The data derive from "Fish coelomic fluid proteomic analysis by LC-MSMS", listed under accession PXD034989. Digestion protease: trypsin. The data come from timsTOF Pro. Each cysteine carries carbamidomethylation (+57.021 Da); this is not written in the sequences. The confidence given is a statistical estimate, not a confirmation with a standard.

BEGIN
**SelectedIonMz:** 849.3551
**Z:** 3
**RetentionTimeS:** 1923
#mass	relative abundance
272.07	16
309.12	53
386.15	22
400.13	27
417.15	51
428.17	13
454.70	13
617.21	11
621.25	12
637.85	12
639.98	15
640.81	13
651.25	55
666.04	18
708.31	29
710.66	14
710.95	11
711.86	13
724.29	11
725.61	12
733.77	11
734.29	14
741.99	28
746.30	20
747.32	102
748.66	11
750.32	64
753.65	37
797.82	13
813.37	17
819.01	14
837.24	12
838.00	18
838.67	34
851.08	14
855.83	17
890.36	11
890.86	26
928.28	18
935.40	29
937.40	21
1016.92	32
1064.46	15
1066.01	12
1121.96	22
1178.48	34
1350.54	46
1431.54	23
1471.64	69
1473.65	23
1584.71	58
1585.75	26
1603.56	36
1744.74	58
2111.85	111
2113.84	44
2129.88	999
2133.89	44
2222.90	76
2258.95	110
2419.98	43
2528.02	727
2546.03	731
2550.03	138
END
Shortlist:
- QCQPCQCLGHVDQNAVSNCDR (probable, 90%)
Formula: C97H156N36O37S4
Monoisotopic mass: 2545.0315 Da
Mass error: +4.7 ppm
Intensity explained: 52%
Backbone bonds with an ion: 8 of 20
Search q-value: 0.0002
Residues whose order the peaks leave open: Q1-Q3, C5-Q6, L8-V11, D12-Q13, N14-A15, S17-R21
Fragment ions:
651.25  y5
750.32  y6 +V
935.40  y8 +NA
1178.48  y10 +DQ
1584.71  y14
1744.74  y15 +C
1016.92  y17(2+) +CQ
2129.88  y18 +P
417.15  b3 +QCQ
2111.85  y18-H2O
400.13  b3-NH3
1350.54  b11-H2O
2546.03  precursor
386.15  internal CQP